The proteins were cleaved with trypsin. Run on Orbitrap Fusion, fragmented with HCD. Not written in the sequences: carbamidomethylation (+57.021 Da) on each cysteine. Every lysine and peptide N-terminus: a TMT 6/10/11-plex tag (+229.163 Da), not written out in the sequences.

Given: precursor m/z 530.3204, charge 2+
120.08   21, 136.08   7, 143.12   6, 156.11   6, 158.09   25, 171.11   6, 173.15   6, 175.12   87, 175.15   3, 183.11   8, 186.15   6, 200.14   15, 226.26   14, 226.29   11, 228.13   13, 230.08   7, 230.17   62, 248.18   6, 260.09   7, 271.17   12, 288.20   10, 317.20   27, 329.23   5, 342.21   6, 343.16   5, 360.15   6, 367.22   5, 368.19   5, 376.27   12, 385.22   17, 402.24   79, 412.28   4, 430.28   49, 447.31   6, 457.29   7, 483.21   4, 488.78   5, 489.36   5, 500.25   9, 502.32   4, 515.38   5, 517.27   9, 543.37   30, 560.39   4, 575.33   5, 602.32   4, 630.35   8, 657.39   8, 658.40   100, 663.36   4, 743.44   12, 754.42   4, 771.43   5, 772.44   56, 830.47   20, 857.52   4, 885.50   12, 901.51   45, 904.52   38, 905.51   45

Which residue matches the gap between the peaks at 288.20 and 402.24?
A difference of 114.04 is observed; it matches asparagine (N), residue mass 114.04.

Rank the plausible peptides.
SLLDNLR
Confidence in the match: 99%

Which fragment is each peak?
158.09 [y1-NH3], 175.12 [y1], 200.14 [internal NL-CO], 228.13 [internal NL], 230.08 [internal DN], 230.17 [whole tag], 271.17 [y2-NH3], 288.20 [y2], 317.20 [b1], 385.22 [y3-NH3], 402.24 [y3], 430.28 [b2], 500.25 [y4-NH3], 517.27 [y4], 543.37 [b3], 630.35 [y5], 658.40 [b4], 743.44 [y6], 754.42 [b5-H2O], 772.44 [b5]